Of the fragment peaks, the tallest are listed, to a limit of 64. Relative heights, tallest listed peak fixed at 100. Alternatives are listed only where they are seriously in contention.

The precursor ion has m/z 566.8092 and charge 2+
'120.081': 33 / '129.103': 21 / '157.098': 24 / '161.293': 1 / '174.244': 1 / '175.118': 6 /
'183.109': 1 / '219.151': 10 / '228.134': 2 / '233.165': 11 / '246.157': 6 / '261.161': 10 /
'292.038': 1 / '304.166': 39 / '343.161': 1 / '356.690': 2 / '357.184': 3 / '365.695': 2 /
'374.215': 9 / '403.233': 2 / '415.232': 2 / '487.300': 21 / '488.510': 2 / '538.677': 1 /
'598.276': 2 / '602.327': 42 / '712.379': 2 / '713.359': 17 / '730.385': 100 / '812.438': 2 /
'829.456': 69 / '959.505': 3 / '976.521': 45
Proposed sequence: [+43.0058]-LFVQDLQAR (medium, 80%)
Precursor neutral mass: 1131.604 Da
Explained peaks:
- 175.118: y1
- 246.157: y2
- 374.215: y3
- 487.300: y4
- 602.327: y5
- 730.385: y6
- 365.695: y6^2
- 829.456: y7
- 415.232: y7^2
- 976.521: y8
- 157.098: b1
- 304.166: b2
- 403.233: b3
- 357.184: y3-17
- 712.379: y6-18
- 713.359: y6-17
- 356.690: y6-18^2
- 959.505: y8-17
- 129.103: a1
- 228.134: internal VQ
- 343.161: internal VQD
- 120.081: immonium F

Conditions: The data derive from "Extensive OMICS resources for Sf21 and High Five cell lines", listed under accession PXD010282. Species in the dataset: Spodoptera frugiperda and Trichoplusia ni. Sample conditions: strain: High Five; material: cells; extract: tryptic peptides, high pH reversed-phase prefractionated; method: MaxQuant Andromeda peak list, HCD FTMS. Enzymatic digestion was performed using trypsin. These are deconvoluted peaks, so an ion of higher charge, the precursor included, can appear at its 1+ m/z.